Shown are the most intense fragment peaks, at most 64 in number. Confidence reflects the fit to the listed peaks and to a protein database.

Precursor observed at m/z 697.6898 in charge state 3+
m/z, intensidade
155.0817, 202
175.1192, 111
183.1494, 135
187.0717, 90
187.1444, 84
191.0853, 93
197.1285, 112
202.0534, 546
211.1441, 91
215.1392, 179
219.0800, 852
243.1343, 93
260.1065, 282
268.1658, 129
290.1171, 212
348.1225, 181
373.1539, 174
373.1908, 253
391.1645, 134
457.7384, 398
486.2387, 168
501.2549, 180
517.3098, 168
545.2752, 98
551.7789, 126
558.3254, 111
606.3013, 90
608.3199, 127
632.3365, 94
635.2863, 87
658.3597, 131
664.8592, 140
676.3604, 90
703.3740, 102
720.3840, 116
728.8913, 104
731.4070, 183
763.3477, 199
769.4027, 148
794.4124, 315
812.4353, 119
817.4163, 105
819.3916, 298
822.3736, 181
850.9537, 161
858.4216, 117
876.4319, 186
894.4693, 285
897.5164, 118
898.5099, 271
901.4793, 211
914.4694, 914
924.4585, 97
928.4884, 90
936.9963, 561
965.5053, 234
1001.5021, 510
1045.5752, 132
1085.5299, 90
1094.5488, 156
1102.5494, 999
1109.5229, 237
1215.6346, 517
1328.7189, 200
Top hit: AM(ox)ATIMQIITSPNADNKQK
Confidence: almost certain
Molecular formula: C87H151N25O30S2 | Share of listed intensity explained: 71% | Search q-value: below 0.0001 | Protein: GH01576p (msk, Q86NK4) | Taxon: Drosophila melanogaster | Order not fixed by the main ion series: A1-M2, N16-K19
Labelled peaks:
1102.5494  y10
914.4694  y8
219.0800  b2
936.9963  y17^2+
1215.6346  y11
1001.5021  y9
457.7384  y8^2+
794.4124  y14^2+
260.1065  int(MQ)
373.1908  int(IMQ)
290.1171  b3
901.4793  y16^2+
155.0817  b2-CH4SO
1328.7189  y12
763.3477  b7
876.4319  b8
501.2549  y9^2+
215.1392  int(TI)
373.1539  b4-H2O
517.3098  y4
486.2387  b5-H2O
850.9537  y15^2+
664.8592  y12^2+
391.1645  b4
608.3199  y11^2+
551.7789  y10^2+
812.4353  b8-CH4SO
858.4216  b8-H2O
720.3840  y13-NH3^2+
197.1285  int(TI-H2O)
817.4163  y7
728.8913  y13^2+
703.3740  y6
632.3365  y5
191.0853  a2
676.3604  parent-CH4SO^3+
928.4884  y17-NH3^2+
187.0717  int(AD)
1085.5299  y10-NH3
635.2863  b6
187.1444  int(TI-CO)

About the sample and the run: Sample from Drosophila melanogaster. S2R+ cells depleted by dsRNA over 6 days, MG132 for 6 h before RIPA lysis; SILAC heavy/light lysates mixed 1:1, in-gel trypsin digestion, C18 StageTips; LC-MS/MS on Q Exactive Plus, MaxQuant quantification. The sample: strain: S2R+; material: cells; genotype: control knockdown (lacZ dsRNA). Digested with trypsin. Fragmentation: HCD; instrument: Q Exactive Plus.